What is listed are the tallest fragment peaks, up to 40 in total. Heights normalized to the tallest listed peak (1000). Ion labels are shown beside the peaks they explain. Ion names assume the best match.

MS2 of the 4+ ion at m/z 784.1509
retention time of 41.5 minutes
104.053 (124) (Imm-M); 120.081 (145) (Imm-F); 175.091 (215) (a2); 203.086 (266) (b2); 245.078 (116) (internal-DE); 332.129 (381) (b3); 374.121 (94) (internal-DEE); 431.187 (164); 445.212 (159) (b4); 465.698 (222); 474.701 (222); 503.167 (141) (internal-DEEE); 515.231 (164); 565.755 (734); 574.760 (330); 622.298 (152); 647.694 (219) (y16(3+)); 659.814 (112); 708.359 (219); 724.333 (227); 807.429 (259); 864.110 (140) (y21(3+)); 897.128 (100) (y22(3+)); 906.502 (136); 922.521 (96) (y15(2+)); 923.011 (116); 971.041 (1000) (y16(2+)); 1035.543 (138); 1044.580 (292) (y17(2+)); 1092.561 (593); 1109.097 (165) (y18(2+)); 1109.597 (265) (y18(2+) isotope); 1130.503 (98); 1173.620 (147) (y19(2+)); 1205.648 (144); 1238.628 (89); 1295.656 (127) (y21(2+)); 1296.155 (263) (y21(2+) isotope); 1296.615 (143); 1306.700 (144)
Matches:
1) MAELVDEEEFPGLLERNLENKNQLFR (confidence 0.90)
Modified residues: none
Molecular formula: C137H217N37O45S
Mass error: +6.2 ppm
Cleavages seen: 9 of 25
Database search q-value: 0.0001
Protein: Adenylosuccinate synthetase (purA, A0A1M6D4E7)
Position in protein: 147-172
Observed mass: 3132.574 Da

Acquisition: Sample species: Desulfofundulus sp. TPOSR. Conditions of this sample: strain: TPOSR (DSM 110707); genome: GCF_011393055.1; material: cells; treatment: lactate (20 mM) as electron donor; time: mid-exponential phase. The protease used was trypsin. The mass spectrometer used was Orbitrap Exploris 480, with HCD as the fragmentation method.